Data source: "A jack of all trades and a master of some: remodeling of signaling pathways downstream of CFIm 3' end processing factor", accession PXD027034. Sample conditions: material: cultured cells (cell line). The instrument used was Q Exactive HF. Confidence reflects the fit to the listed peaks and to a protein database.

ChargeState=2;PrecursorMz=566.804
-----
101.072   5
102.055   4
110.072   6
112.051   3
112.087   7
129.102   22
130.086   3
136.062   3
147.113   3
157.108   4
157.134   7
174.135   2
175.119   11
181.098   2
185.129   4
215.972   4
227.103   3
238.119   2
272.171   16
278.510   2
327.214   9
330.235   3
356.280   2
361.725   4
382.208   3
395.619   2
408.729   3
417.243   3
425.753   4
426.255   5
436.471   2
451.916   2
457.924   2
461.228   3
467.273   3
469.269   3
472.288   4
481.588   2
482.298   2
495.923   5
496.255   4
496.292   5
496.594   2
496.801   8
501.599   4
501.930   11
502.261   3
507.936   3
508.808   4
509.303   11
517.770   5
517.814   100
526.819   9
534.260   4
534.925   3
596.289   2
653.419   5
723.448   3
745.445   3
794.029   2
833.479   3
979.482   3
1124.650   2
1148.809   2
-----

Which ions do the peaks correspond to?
[(101.072, "immonium Q"), (112.087, "immonium R-NH3"), (157.108, "y1-H2O+"), (157.134, "a2+"), (175.119, "y1+"), (185.129, "b2+"), (272.171, "y2+"), (327.214, "y5++"), (361.725, "y6-H3PO4++"), (382.208, "b4-H3PO4+"), (425.753, "y7-H3PO4++"), (482.298, "y8-H3PO4++"), (517.814, "precursor-H3PO4++"), (653.419, "y5+")]

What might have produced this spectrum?
* ALQS[+79.9663]PKRPR - 0.99

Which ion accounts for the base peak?
The signal at m/z 517.814 corresponds to precursor-H3PO4++, namely the whole peptide after loss of phosphoric acid.

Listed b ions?
b2.

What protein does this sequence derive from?
General transcription factor II-I (GTF2I, P78347), residues 665 to 673.

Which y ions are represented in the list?
y1, y2 and y5.